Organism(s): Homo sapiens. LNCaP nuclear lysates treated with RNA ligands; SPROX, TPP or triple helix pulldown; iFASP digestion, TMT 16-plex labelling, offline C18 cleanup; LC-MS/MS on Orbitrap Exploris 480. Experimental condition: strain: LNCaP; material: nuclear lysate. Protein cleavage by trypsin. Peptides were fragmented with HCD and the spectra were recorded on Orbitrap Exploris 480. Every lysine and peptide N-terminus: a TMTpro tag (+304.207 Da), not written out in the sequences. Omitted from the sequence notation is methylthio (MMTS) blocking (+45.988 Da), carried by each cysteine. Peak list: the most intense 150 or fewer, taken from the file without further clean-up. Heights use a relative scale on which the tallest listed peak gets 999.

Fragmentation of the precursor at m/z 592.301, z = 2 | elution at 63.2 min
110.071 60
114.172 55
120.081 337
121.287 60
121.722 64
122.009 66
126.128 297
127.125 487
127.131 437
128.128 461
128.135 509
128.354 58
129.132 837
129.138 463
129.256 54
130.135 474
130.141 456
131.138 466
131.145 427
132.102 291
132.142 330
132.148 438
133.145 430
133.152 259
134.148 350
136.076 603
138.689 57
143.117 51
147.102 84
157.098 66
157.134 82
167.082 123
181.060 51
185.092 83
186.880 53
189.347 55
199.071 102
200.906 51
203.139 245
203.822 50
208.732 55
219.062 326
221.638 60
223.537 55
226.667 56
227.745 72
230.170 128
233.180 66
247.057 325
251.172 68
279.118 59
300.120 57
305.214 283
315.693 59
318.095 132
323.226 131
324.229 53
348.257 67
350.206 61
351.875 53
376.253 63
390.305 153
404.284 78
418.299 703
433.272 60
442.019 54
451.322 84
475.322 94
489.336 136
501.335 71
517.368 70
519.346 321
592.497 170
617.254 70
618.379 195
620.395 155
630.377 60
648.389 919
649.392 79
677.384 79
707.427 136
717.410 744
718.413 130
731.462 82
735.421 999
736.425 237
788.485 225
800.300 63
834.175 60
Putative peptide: LTESPCAL
Conf.: high, 95%
Mods: only the fixed ones | Elemental formula: C44[13C]7H87N9[15N]2O16S2 | Explained intensity: 73% | Bond coverage: 5 of 7 | Protein match: Endoplasmin (HSP90B1, P14625) | Residues: 640-647 | Peptide ends: one end was not made by the enzyme
Fragment ions:
ion	m/z
reporter ion	126.128
reporter ion	127.125
reporter ion	127.131
reporter ion	128.128
reporter ion	128.135
reporter ion	129.132
reporter ion	129.138
reporter ion	130.135
reporter ion	130.141
reporter ion	131.138
reporter ion	131.145
reporter ion	132.142
reporter ion	132.148
reporter ion	133.145
reporter ion	133.152
reporter ion	134.148
SP-CO internal	157.098
SP-H2O internal	167.082
SP internal	185.092
y2	203.139
PC-CO internal	219.062
PC internal	247.057
whole tag	305.214
PCA internal	318.095
a1	390.305
b1	418.299
b2-H2O	501.335
b2	519.346
a3	620.395
b3-H2O	630.377
b3	648.389
b3 isotope	649.392
a4	707.427
b4-H2O	717.410
b4-H2O isotope	718.413
b4	735.421
b4 isotope	736.425